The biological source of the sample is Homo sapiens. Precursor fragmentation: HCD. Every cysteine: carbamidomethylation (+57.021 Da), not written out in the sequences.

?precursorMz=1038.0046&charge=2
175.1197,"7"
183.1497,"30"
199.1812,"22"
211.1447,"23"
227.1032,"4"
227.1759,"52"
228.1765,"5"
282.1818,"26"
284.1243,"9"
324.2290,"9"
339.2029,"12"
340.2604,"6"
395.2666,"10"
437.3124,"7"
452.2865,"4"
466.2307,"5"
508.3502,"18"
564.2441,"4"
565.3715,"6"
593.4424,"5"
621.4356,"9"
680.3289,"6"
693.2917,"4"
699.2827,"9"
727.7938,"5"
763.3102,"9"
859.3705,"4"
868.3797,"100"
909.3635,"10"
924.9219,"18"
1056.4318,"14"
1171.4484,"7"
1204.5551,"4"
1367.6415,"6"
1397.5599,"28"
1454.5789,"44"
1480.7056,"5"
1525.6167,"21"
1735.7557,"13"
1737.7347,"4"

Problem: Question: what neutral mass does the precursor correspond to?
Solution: By the relation M = (m/z − 1.00728) × 2, M is 2073.995 Da.

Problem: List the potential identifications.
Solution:
#1 LLLPLAGPEDFSEEEMER (confidence 99%)

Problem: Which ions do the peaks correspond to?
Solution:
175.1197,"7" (y(1))
183.1497,"30" (int LP-CO)
199.1812,"22" (a(2))
211.1447,"23" (int LP)
227.1032,"4" (int PE)
227.1759,"52" (b(2))
228.1765,"5" (b(2) M+1)
282.1818,"26" (int PLA)
284.1243,"9" (int GPE)
324.2290,"9" (int LLP)
339.2029,"12" (int PLAG)
340.2604,"6" (b(3))
395.2666,"10" (int LPLA)
437.3124,"7" (b(4))
452.2865,"4" (?)
466.2307,"5" (?)
508.3502,"18" (?)
564.2441,"4" (y(4))
565.3715,"6" (?)
593.4424,"5" (a(6))
621.4356,"9" (b(6))
680.3289,"6" (?)
693.2917,"4" (y(5))
699.2827,"9" (y(11)²⁺)
727.7938,"5" (y(12)²⁺)
763.3102,"9" (y(13)²⁺)
859.3705,"4" (y(15)-H2O²⁺)
868.3797,"100" (y(15)²⁺)
909.3635,"10" (y(7))
924.9219,"18" (y(16)²⁺)
1056.4318,"14" (y(8))
1171.4484,"7" (?)
1204.5551,"4" (?)
1367.6415,"6" (?)
1397.5599,"28" (y(11))
1454.5789,"44" (y(12))
1480.7056,"5" (?)
1525.6167,"21" (y(13))
1735.7557,"13" (y(15))
1737.7347,"4" (?)